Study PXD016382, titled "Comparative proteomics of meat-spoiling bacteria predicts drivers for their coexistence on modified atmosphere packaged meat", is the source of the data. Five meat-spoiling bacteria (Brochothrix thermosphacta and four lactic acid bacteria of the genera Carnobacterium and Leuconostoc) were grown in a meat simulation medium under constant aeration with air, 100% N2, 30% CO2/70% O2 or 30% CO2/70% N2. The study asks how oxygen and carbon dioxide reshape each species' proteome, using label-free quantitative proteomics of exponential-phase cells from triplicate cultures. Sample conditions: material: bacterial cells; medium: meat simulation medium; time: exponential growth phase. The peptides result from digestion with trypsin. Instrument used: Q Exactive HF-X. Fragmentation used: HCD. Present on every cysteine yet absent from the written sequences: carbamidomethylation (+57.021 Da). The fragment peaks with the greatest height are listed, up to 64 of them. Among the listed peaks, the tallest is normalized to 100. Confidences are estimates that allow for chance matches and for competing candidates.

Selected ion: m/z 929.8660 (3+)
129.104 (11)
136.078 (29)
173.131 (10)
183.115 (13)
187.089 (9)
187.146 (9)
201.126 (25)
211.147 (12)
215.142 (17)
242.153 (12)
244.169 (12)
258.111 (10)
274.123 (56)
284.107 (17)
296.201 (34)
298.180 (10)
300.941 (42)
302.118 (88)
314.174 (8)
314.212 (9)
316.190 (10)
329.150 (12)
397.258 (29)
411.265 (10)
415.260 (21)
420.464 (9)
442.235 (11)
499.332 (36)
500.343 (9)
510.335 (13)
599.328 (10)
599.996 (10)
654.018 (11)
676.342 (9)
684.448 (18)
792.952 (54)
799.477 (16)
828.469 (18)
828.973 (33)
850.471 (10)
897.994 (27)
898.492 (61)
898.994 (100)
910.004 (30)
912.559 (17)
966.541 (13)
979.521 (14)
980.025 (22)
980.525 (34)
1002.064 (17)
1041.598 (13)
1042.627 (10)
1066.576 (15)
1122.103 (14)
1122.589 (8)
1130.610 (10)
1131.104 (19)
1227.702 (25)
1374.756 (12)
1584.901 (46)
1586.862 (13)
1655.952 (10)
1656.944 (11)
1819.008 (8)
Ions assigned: [(129.104, "y1-H2O"), (136.078, "imm Y"), (173.131, "a2"), (183.115, "b2-H2O"), (201.126, "b2"), (296.201, "b3-H2O"), (298.180, "internal TLT-H2O"), (314.174, "internal EAL"), (314.212, "b3"), (316.190, "internal TLT"), (329.150, "internal QEA"), (415.260, "b4"), (442.235, "internal LQEA"), (499.332, "y5"), (510.335, "b5-H2O"), (684.448, "y7"), (792.952, "y14(2+)"), (799.477, "y8"), (828.469, "y15(2+)"), (828.973, "y15(2+) iso1"), (910.004, "y16(2+)"), (912.559, "y9"), (966.541, "y17(2+)"), (1002.064, "y18(2+)"), (1041.598, "y10"), (1066.576, "y19(2+)"), (1122.103, "y20-NH3(2+)"), (1130.610, "y20(2+)"), (1131.104, "y20(2+) iso1"), (1227.702, "y11"), (1374.756, "y12"), (1584.901, "y14"), (1655.952, "y15"), (1656.944, "y15 iso1"), (1819.008, "y16")]
Likeliest peptide: VTLTLQEALYAPLFWELDGKPALAK
Match confidence: confident, 99%
Molecular formula: C133H207N29O36 | Precursor mass error: +18.0 ppm | Matched intensity: 49% | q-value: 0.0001 | Residues whose order the peaks leave open: V1-T2, P12-L13, G19-K20, P21-K25